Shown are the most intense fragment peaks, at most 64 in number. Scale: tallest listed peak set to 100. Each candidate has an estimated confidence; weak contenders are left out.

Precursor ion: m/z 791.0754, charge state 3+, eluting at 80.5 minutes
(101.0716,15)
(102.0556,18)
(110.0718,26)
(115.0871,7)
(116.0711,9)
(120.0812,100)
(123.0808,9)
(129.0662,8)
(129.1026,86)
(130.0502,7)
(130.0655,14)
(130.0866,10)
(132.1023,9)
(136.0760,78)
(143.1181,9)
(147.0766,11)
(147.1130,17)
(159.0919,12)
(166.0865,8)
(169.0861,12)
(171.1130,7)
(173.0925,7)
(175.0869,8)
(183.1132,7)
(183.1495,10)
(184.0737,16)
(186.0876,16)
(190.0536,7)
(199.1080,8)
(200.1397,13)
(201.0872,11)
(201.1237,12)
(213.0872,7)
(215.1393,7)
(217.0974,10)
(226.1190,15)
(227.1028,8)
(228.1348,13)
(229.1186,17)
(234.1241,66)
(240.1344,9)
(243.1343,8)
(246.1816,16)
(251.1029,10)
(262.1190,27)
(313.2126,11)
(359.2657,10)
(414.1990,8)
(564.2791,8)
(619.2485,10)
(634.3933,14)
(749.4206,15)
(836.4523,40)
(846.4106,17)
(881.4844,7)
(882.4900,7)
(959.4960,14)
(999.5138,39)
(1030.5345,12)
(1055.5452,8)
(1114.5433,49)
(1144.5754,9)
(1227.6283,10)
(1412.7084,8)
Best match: NFNNEKVIANLDYSDFQIVK
Assignment confidence: 99%
Mods: none; Elemental formula: C107H163N27O34; Precursor mass error: +7.9 ppm; Matched intensity: 72%; Bonds covered: 14 of 19; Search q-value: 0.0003; Measured neutral mass: 2370.204 Da; Residues the ladder does not order: N1-F2, N3-E5, K6-V7, F16-Q17
Assigned peaks:
120.0812  Imm-F
129.1026  y_1-H2O
136.0760  Imm-Y
234.1241  a_2
1114.5433  y_9
836.4523  y_7
999.5138  y_8
262.1190  b_2
102.0556  Imm-E
846.4106  b_7
229.1186  internal LD
147.1130  y_1
186.0876  internal AN
246.1816  y_2
101.0716  Imm-Q
749.4206  y_6
959.4960  b_8
634.3933  y_5
200.1397  internal NL-CO
228.1348  internal NL
1030.5345  b_9
201.1237  internal LD-CO
130.0866  y_1-NH3
1227.6283  y_10
251.1029  internal YS
359.2657  y_3
619.2485  b_5
1144.5754  b_10
564.2791  b_10-NH3^2
1412.7084  y_12
414.1990  internal ANLD
1055.5452  y_18^2

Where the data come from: Sample species: Mus musculus. The sample: material: brain; strain: C57BL/KS; genotype: Lepr db/+; health: lean control; time: age 15 weeks. Keep in mind that nobody digested this sample with a protease before measuring it. Fragmentation method: HCD.